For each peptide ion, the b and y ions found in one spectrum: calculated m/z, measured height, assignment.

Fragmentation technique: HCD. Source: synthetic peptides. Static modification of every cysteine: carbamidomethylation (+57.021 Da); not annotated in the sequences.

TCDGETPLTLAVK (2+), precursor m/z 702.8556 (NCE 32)
147.113  13.3 [y1+] / 246.181  11.2 [y2+] / 262.086  60.9 [b2+] / 317.218  20.0 [y3+] /
371.247  1.0 [y7++] / 377.113  19.9 [b3+] / 430.302  17.9 [y4+] / 434.134  9.3 [b4+] /
531.350  19.4 [y5+] / 563.177  8.3 [b5+] / 644.434  4.5 [y6+] / 652.332  4.3 [y12++] /
664.224  4.0 [b6+] / 741.487  91.0 [y7+] / 842.535  57.7 [y8+] / 874.361  1.2 [b8+] /
971.577  12.5 [y9+] / 1028.599  56.3 [y10+] / 1143.626  100.0 [y11+] / 1303.656  1.8 [y12+]

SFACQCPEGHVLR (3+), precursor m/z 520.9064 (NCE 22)
175.119  0.9 [y1+] / 235.108  23.8 [b2+] / 262.669  0.2 [y4++] / 288.203  1.0 [y2+] /
291.180  0.8 [y5++] / 306.145  6.6 [b3+] / 387.271  0.7 [y3+] / 404.227  4.4 [y7++] /
466.175  1.5 [b4+] / 484.243  8.8 [y8++] / 524.330  0.6 [y4+] / 548.272  10.3 [y9++] /
581.352  1.7 [y5+] / 594.234  0.8 [b5+] / 628.287  30.3 [y10++] / 663.806  100.0 [y11++] /
710.394  0.3 [y6+] / 737.340  1.0 [y12++] / 754.265  0.4 [b6+] / 807.447  4.8 [y7+] /
967.478  1.8 [y8+] / 1095.536  0.6 [y9+]

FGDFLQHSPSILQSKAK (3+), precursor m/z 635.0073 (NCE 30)
147.113  15.5 [y1+] / 205.097  31.4 [b2+] / 218.150  6.4 [y2+] / 320.124  55.8 [b3+] /
337.713  4.1 [y6++] / 346.245  4.6 [y3+] / 433.277  25.3 [y4+] / 467.193  5.3 [b4+] /
486.298  12.6 [y9++] / 529.814  3.9 [y10++] / 558.759  4.3 [b10++] / 561.336  36.5 [y5+] /
580.277  3.6 [b5+] / 598.343  14.6 [y11++] / 662.373  5.5 [y12++] / 674.420  51.7 [y6+] /
718.915  22.1 [y13++] / 787.504  10.4 [y7+] / 792.449  27.2 [y14++] / 845.394  5.0 [b7+] /
849.962  51.8 [y15++] / 874.536  12.2 [y8+] / 878.473  100.0 [y16++] / 878.954  62.8 [b16++] /
932.426  17.3 [b8+] / 971.588  57.6 [y9+] / 1058.620  35.5 [y10+] / 1116.511  14.7 [b10+] /
1195.679  17.1 [y11+] / 1229.595  6.1 [b11+]

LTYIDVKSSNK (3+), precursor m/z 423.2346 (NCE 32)
147.113  58.3 [y1+] / 215.139  33.0 [b2+] / 331.695  17.7 [y6++] / 348.188  9.7 [y3+] /
389.209  24.1 [y7++] / 435.220  67.3 [y4+] / 445.751  46.6 [y8++] / 527.282  36.8 [y9++] /
563.315  31.8 [y5+] / 577.806  19.2 [y10++] / 662.383  32.4 [y6+] / 777.410  100.0 [y7+] /
890.494  65.3 [y8+]

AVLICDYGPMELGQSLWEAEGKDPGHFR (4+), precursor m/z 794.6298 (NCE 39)
171.113  15.0 [b2+] / 175.119  13.5 [y1+] / 284.197  13.4 [b3+] / 307.164  1.1 [y5++] /
322.187  4.2 [y2+] / 397.281  1.6 [b4+] / 457.236  1.5 [y8++] / 459.246  1.5 [y3+] /
516.268  3.6 [y4+] / 521.757  0.7 [y9++] / 557.275  2.7 [y10++] / 586.285  0.9 [y15+++] /
613.320  100.0 [y5+] / 621.797  1.6 [y11++] / 672.339  1.7 [b6+] / 714.836  2.4 [y12++] /
728.347  3.7 [y6+] / 814.894  1.2 [y14++] / 856.442  0.8 [y7+] / 892.423  4.2 [b8+] /
907.434  2.1 [y16++] / 913.464  6.1 [y8+] / 1042.506  4.9 [y9+] / 1113.544  6.6 [y10+] /
1224.582  1.4 [b22++] / 1242.586  5.4 [y11+] / 1428.666  4.0 [y12+]

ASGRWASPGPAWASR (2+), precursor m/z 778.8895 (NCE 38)
159.076  16.9 [b2+] / 175.119  67.6 [y1+] / 262.151  17.0 [y2+] / 372.199  44.0 [b4+] /
484.241  10.4 [b10++] / 519.759  16.0 [b11++] / 629.315  12.7 [b6+] / 699.855  9.9 [y13++] /
716.347  27.7 [b7+] / 744.379  27.4 [y7+] / 841.432  100.0 [y8+] / 870.422  30.7 [b9+] /
928.464  57.5 [y9+] / 999.501  45.6 [y10+] / 1038.512  42.1 [b11+] / 1185.580  45.9 [y11+] /
1382.660  17.2 [b14+]

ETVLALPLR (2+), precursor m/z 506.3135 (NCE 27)
175.119  9.0 [y1+] / 231.098  16.7 [b2+] / 330.166  16.2 [b3+] / 341.734  7.4 [y6++] /
385.256  51.8 [y3+] / 498.340  51.8 [y4+] / 569.377  100.0 [y5+] / 781.529  23.6 [y7+]

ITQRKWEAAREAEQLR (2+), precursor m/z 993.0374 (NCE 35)
175.119  34.5 [y1+] / 215.139  2.7 [b2+] / 288.203  6.9 [y2+] / 416.262  33.6 [y3+] /
499.299  22.0 [b4+] / 545.304  4.3 [y4+] / 616.341  30.2 [y5+] / 620.849  4.4 [b10++] /
627.394  11.2 [b5+] / 685.370  5.6 [b11++] / 743.892  9.1 [y12++] / 745.384  12.4 [y6+] /
785.410  20.3 [b13++] / 821.942  8.4 [y13++] / 849.440  16.1 [b14++] / 905.982  33.8 [b15++] /
936.495  4.6 [y15++] / 942.516  31.0 [b7+] / 972.522  100.0 [y8+] / 1043.559  20.4 [y9+] /
1084.590  4.5 [b9+] / 1240.691  9.5 [b10+] / 1358.681  4.4 [y11+] / 1369.734  4.4 [b11+] /
1486.776  9.5 [y12+] / 1569.813  6.7 [b13+]

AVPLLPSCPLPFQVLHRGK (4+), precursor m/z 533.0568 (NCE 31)
171.113  11.9 [b2+] / 204.131  0.9 [y5+++] / 204.134  0.9 [y2+] / 268.166  0.6 [b3+] /
360.235  5.3 [y3+] / 361.214  2.7 [y9+++] / 381.250  1.8 [b4+] / 419.256  2.3 [y7++] /
431.259  3.2 [y11+++] / 484.603  0.5 [y12+++] / 492.791  6.3 [y8++] / 494.334  3.9 [b5+] /
497.294  10.7 [y4+] / 541.317  100.0 [y9++] / 545.964  3.6 [y14+++] / 583.659  2.7 [y15+++] /
597.859  5.9 [y10++] / 610.378  11.5 [y5+] / 646.385  43.8 [y11++] / 653.705  0.8 [y17+++] /
709.447  9.4 [y6+] / 726.401  5.7 [y12++] / 769.917  3.1 [y13++] / 818.443  25.0 [y14++] /
837.505  12.0 [y7+] / 874.985  7.0 [y15++] / 984.574  4.3 [y8+] / 1081.626  17.8 [y9+] /
1194.711  0.7 [y10+] / 1291.763  3.5 [y11+]

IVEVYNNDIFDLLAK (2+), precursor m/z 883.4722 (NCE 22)
147.113  10.4 [y1+] / 213.160  44.0 [b2+] / 218.150  20.6 [y2+] / 331.234  18.5 [y3+] /
342.202  85.8 [b3+] / 441.271  35.9 [b4+] / 604.334  30.6 [b5+] / 663.340  14.5 [y11++] /
718.377  14.5 [b6+] / 777.396  53.8 [y13++] / 826.930  16.6 [y14++] / 832.420  18.3 [b7+] /
1048.567  41.4 [y9+] / 1162.610  64.6 [y10+] / 1325.674  100.0 [y11+] / 1424.742  21.3 [y12+] /
1553.785  19.6 [y13+]

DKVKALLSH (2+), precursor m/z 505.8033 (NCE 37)
156.077  100.0 [y1+] / 243.109  43.5 [y2+] / 244.129  22.3 [b2+] / 343.198  8.7 [b3+] /
356.193  13.0 [y3+] / 448.290  10.4 [y8++] / 540.314  13.8 [y5+] / 668.409  21.9 [y6+] /
767.477  12.1 [y7+]